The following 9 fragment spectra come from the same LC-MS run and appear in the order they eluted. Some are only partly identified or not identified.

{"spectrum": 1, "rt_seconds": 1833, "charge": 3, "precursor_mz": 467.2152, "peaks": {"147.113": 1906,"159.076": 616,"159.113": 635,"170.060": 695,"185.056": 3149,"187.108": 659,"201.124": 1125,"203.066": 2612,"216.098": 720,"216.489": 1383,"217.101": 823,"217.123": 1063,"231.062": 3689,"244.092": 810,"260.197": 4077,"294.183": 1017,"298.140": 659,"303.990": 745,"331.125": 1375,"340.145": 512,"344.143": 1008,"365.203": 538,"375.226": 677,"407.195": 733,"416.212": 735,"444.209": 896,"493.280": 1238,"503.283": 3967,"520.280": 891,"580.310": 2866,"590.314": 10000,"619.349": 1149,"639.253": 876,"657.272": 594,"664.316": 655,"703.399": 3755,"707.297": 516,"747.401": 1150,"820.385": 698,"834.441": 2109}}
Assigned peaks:
- 147.113: y(1) +K
- 294.183: y(2) +F
- 493.280: y(4) +AQ
- 580.310: y(5) +S
- 340.145: b(3) +MAH
- 657.272: b(6) +ETS
- 407.195: y(7)-NH3^2
- 639.253: b(6)-H2O
Interpretation: MAHETSYSAQFK (prob. 99%)
Chemical formula: C61H90N16O20S
Backbone bonds with an ion: 6 of 11
From protein: Microtubule associated protein 6 (MAP6, E1B919)

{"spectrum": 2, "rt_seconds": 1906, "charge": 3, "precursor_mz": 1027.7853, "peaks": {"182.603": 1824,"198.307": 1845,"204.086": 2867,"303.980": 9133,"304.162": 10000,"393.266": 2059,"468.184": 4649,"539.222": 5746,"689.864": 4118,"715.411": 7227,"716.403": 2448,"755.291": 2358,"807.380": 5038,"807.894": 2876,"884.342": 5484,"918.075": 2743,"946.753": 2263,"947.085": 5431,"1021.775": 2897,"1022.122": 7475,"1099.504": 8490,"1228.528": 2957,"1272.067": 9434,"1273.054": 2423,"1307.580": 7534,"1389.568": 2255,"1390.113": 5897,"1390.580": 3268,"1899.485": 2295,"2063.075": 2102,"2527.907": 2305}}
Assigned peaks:
- 304.162: y(2) +ER
- 807.380: y(13)^2
- 1099.504: y(18)^2
- 1228.528: y(20)^2 +EE
- 1272.067: y(21)^2 +S
- 1307.580: y(22)^2 +A
- 946.753: y(24)^3 +SH
- 468.184: b(5)
- 539.222: b(6) +A
- 755.291: b(8) +SE
- 884.342: b(9) +E
- 1021.775: precursor-H2O^3
- 1022.122: precursor-NH3^3
- 947.085: y(24)^3 13C
Interpretation: AGDSHASEEPEQTEPEQREPTPYPDER (prob. 90%)
Chemical formula: C127H189N37O53
Backbone bonds with an ion: 8 of 26
From protein: Microtubule associated protein 1A (MAP1A, A0A3Q1M9Z4)

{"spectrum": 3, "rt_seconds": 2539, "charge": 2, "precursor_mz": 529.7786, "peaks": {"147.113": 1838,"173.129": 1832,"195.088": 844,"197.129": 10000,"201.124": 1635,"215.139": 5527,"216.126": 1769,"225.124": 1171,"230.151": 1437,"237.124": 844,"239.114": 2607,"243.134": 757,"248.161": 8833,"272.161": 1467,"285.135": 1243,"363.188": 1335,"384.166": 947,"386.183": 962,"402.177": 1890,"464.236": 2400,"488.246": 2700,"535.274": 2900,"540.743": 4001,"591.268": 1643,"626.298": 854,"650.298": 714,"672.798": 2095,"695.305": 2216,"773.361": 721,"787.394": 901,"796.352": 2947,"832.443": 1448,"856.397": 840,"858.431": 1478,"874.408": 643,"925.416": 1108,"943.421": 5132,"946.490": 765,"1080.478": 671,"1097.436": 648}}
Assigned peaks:
- 488.246: y(4)
- 787.394: y(7) +LAD
- 858.431: y(8) +A
- 201.124: b(2) +SL
- 272.161: b(3) +A
- 173.129: a(2)
Interpretation: SLALADPESR (prob. 90%)
Chemical formula: C44H75N13O17
Backbone bonds with an ion: 3 of 9
From protein: Syntrophin beta 1 (SNTB1, F1MDV3)
Looks chimeric with: EIYTHFTC[+57.0215]ATDTK [z=3] - y(1) 147.113, b(2) 243.134, y(2) 248.161, y(3) 363.188, y(4) 464.236, y(5) 535.274, y(6) 695.305, y(7) 796.352, y(8) 943.421, y(9) 1080.478

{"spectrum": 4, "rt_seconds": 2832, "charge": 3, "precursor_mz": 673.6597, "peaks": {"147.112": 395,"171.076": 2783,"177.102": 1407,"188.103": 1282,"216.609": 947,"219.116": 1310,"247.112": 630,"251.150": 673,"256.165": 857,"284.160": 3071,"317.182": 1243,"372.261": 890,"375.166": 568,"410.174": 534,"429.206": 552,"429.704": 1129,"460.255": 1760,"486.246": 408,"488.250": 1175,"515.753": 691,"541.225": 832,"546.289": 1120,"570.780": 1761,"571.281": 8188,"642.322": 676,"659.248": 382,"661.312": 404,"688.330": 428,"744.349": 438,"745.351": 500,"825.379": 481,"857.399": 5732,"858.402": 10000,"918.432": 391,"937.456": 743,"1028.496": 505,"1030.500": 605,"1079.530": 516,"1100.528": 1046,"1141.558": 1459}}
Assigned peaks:
- 147.112: y(1) +K
- 372.261: y(3) +PK
- 1030.500: y(9)
- 515.753: y(9)^2
- 251.150: b(2) +LH
- 642.322: b(5) +EVY
- 918.432: b(7) +FE
Interpretation: LHEVYFEAPTC[+57.0215]QGDPKK (prob. 90%)
Chemical formula: C90H135N23O28S
Backbone bonds with an ion: 6 of 16
From protein: Synaptophysin (SYP, P20488)

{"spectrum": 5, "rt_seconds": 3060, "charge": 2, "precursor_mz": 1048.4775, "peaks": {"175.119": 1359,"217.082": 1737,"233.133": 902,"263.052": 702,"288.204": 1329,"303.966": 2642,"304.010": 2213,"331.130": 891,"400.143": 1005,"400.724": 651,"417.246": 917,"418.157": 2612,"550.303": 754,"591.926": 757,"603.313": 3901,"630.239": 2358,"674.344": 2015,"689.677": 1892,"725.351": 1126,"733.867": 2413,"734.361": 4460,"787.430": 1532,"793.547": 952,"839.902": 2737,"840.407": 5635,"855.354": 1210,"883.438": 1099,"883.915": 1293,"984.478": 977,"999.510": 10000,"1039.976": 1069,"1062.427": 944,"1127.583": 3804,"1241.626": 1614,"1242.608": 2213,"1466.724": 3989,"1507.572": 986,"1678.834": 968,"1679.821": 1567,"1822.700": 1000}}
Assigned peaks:
- 175.119: y(1) +R
- 288.204: y(2) +I
- 417.246: y(3) +E
- 603.313: y(5) +GE
- 674.344: y(6) +A
- 787.430: y(7) +L
- 999.510: y(9) +PD
- 1127.583: y(11) +GA
- 1241.626: y(12) +N
- 1466.724: y(14) +PQ
- 733.867: y(14)^2
- 1678.834: y(16) +PD
- 839.902: y(16)^2
- 883.438: y(17)^2 +S
- 217.082: b(2) +SE
- 331.130: b(3) +N
- 418.157: b(4) +S
- 630.239: b(6) +PD
- 855.354: b(8) +PQ
- 725.351: y(14)-NH3^2
- 400.143: b(4)-H2O
- 1039.976: precursor-NH3^2
Interpretation: SENSPDPQNGAPDLAGEEIR (prob. 99%)
Chemical formula: C85H134N26O36
Backbone bonds with an ion: 13 of 19
From protein: Contactin associated protein 2 (CNTNAP2, A0A3Q1MPR3)

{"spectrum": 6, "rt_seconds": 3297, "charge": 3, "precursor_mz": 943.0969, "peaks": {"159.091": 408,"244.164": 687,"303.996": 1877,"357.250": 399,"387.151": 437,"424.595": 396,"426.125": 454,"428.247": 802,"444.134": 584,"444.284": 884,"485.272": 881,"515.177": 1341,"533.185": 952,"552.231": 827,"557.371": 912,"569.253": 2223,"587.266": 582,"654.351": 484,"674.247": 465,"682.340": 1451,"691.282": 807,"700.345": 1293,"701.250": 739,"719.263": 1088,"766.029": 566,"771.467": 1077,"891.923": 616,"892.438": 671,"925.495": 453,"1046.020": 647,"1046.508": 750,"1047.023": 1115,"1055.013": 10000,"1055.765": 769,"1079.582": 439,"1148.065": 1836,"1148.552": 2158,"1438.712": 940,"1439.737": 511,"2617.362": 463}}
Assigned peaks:
- 428.247: y(4)
- 485.272: y(5) +G
- 1438.712: y(15)
- 891.923: y(19)^2
- 1055.013: y(22)^2 +PTQ
- 1148.065: y(23)^2 +W
- 533.185: b(6)
- 719.263: b(7) +W
- 1148.552: y(11)-H2O
- 682.340: y(14)-H2O^2
- 1046.020: y(22)-H2O^2
- 1046.508: y(22)-NH3^2
- 444.134: b(5)-H2O
- 515.177: b(6)-H2O
- 701.250: b(7)-H2O
- 159.091: imm W
Interpretation: SDGSDAWPTQGSSLGSGASSQEHLGPPSK (prob. 60%)

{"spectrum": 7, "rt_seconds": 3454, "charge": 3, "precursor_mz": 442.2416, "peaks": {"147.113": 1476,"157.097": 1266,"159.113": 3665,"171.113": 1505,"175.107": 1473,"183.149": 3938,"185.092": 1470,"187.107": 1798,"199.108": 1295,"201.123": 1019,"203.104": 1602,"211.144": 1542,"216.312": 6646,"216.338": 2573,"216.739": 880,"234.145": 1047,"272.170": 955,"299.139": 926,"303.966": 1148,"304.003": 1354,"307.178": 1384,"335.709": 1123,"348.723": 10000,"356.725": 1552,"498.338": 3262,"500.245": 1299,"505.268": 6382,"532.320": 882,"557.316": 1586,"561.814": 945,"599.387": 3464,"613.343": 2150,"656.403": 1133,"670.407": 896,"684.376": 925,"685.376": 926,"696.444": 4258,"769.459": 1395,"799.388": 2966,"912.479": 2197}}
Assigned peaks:
- 147.113: y(1) +K
- 234.145: y(2) +S
- 500.245: y(4) +HE
- 613.343: y(5) +L
- 684.376: y(6) +A
- 799.388: y(7) +D
- 912.479: y(8) +L
- 505.268: y(9)^2 +P
- 561.814: y(10)^2 +L
- 203.104: b(2) +TT
- 185.092: b(2)-H2O
- 175.107: a(2)
Interpretation: TTLPLDALHESK (prob. 99%)
Chemical formula: C58H97N15O20
Backbone bonds with an ion: 9 of 11
From protein: Reticulon (RTN3, A0AAA9SSQ7)

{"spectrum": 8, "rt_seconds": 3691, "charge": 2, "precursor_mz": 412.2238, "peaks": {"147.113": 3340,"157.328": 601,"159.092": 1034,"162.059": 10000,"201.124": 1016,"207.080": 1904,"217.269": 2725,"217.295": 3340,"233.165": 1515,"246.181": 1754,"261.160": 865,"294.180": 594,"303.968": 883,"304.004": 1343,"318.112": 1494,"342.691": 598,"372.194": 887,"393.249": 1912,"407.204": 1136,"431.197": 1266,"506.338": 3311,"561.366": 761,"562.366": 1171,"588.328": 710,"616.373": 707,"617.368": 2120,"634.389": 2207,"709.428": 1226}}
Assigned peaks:
- 147.113: y(1) +K
- 294.180: y(2) +F
- 393.249: y(3) +V
- 506.338: y(4) +L
- 318.112: b(3) +GEM
- 431.197: b(4) +L
Interpretation: GEMLVFK (prob. 95%)
Chemical formula: C38H62N8O10S
Backbone bonds with an ion: 4 of 6
From protein: MT1-MMP protein (MMP-14, Q9XSI7)

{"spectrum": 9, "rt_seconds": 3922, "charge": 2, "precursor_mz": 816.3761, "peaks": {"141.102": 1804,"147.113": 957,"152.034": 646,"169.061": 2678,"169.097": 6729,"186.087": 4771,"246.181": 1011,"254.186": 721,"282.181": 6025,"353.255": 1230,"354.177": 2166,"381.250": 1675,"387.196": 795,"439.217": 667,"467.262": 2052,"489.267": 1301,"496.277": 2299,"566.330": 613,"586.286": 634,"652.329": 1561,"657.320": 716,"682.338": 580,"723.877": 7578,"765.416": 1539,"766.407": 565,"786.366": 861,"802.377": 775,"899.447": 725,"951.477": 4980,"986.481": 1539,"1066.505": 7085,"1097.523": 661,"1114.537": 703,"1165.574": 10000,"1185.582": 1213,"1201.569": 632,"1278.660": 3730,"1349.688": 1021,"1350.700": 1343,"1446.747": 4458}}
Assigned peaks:
- 147.113: y(1) +K
- 439.217: y(3) +YE
- 586.286: y(4) +F
- 657.320: y(5) +A
- 786.366: y(6) +E
- 899.447: y(7) +L
- 986.481: y(8) +S
- 1114.537: y(9) +Q
- 1185.582: y(10) +A
- 1097.523: y(9)-NH3
Interpretation: ESTEAQSLEAFYEK (prob. 90%)
Chemical formula: C71H106N16O28
Backbone bonds with an ion: 9 of 13
From protein: Melanoma inhibitory activity protein 2 (MIA2, A0A3Q1MUH0)
Looks chimeric with: GQPAIVDGELYNEVK [z=2] - b(2) 186.087, y(2) 246.181, b(4) 354.177, b(5) 467.262, y(4) 489.267, b(6) 566.330, y(5) 652.329, y(6) 765.416, y(8) 951.477, y(9) 1066.505, y(10) 1165.574, y(11) 1278.660, y(12) 1349.688, y(13) 1446.747

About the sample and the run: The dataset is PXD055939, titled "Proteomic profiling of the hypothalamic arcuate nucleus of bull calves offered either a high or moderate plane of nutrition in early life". The sample under study is from Bos taurus. The sample: material: hypothalamic arcuate nucleus. The digestion used trypsin. The instrument in this experiment was Q Exactive HF; ions were fragmented by HCD.